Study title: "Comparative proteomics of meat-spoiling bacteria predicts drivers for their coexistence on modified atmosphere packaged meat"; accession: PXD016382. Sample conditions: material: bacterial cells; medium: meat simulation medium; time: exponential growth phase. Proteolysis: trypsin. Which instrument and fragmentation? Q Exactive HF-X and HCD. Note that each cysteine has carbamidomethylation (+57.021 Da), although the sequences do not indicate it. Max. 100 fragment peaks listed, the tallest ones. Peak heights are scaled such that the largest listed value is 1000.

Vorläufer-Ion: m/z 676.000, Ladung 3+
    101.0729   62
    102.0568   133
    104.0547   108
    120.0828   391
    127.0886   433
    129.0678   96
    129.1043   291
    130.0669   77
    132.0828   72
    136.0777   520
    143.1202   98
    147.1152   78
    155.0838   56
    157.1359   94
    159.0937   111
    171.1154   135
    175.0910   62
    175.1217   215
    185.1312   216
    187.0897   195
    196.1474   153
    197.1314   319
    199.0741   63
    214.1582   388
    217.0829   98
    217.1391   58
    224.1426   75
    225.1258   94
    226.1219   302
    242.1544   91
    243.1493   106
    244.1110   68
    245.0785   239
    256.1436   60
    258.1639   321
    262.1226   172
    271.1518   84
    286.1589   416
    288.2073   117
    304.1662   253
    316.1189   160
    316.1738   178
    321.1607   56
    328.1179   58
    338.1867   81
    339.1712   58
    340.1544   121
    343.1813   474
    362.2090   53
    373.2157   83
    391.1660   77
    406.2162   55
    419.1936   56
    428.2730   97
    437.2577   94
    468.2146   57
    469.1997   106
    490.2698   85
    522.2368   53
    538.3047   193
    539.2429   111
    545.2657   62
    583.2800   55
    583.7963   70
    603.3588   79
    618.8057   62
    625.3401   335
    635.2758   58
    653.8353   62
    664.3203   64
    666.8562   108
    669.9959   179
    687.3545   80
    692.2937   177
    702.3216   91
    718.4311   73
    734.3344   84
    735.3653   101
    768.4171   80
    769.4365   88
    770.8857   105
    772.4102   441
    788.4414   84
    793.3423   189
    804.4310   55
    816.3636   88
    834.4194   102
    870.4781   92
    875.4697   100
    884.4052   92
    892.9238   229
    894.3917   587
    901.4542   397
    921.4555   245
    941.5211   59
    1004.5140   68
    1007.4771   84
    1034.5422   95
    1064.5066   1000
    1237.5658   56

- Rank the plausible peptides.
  {"QIDEAYNKYEFSTVYR": "confident"}

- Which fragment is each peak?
  a1 (101.0729), immonium E (102.0568), immonium F (120.0828), immonium Y (136.0777), y1 (175.1217), a2 (214.1582), b2-H2O (224.1426), b2-NH3 (225.1258), b2 (242.1544), y5-H2O²⁺ (304.1662), int(DEA) (316.1189), y2-NH3 (321.1607), y2 (338.1867), b3-H2O (339.1712), b3-NH3 (340.1544), int(YNK) (406.2162), y3 (437.2577), b4-H2O (468.2146), b4-NH3 (469.1997), y4 (538.3047), y5 (625.3401), y10²⁺ (653.8353), precursor-H2O³⁺ (669.9959), b6-H2O (702.3216), y11²⁺ (735.3653), y12²⁺ (770.8857), y6 (772.4102), b7-H2O (816.3636), y14-NH3²⁺ (884.4052), y14²⁺ (892.9238), y7 (901.4542), b10-NH3 (1237.5658)
Further peaks fit a co-eluting peptide: VWGITTGTDDER (2+), giving b2 (286.1589), b3 (343.1813), y3 (419.1936), y5 (635.2758), y6 (692.2937), y7 (793.3423), y8 (894.3917), y9 (1007.4771), y10 (1064.5066)